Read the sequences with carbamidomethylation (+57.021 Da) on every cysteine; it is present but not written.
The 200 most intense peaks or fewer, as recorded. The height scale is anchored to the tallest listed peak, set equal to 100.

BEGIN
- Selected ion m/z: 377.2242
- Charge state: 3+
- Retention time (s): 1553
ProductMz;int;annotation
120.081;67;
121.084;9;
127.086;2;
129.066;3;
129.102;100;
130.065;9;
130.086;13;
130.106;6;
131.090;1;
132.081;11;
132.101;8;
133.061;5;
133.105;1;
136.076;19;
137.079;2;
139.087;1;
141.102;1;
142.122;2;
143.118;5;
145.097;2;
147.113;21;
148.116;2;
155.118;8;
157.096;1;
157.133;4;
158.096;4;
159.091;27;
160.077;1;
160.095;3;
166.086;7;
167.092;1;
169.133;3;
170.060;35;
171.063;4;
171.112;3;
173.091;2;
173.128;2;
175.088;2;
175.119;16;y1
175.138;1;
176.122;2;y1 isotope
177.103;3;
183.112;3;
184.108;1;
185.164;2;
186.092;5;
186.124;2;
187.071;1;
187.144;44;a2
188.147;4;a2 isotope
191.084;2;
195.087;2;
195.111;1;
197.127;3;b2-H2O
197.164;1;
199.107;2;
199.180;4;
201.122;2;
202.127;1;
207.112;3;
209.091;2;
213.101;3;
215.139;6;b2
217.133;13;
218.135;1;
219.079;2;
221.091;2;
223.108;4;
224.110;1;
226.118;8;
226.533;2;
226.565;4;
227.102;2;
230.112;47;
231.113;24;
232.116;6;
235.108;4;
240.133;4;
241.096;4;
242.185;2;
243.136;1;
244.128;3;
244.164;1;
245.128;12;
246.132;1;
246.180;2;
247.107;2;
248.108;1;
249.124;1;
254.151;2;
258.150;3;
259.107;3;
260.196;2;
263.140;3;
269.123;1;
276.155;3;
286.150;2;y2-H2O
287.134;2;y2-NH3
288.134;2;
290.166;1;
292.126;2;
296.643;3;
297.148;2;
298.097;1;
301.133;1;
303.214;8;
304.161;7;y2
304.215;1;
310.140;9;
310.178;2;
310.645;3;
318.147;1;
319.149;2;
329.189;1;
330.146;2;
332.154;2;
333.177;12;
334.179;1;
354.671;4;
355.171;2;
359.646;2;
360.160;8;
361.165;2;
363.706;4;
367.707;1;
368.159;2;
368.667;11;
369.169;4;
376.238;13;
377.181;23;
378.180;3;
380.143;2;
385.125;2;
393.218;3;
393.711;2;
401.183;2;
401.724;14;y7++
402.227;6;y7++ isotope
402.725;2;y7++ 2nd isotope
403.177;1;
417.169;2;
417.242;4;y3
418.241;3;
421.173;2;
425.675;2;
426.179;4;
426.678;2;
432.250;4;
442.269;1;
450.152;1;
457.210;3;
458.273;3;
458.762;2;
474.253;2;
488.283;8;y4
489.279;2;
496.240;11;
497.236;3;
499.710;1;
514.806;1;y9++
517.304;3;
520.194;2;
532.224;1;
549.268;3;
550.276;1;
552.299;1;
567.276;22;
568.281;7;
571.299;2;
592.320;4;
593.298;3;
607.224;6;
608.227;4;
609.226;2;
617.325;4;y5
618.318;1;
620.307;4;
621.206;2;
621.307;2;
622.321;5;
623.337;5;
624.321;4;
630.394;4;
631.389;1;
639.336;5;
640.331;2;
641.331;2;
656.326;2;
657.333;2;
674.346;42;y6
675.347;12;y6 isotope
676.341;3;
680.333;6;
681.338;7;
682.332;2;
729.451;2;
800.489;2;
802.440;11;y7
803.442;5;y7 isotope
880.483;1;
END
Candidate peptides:
  TLIKGEAIER, 0.50
  TLLKGEAIER, 0.50
Mass alone cannot separate the I and L versions.

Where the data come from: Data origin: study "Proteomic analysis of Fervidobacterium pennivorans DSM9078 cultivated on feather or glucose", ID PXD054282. Taxonomy: Fervidobacterium pennivorans DSM 9078. Recorded for this sample: strain: DSM 9078; genome: CP003260. Protein cleavage by trypsin. Mass spectrometer used: Orbitrap Exploris 480.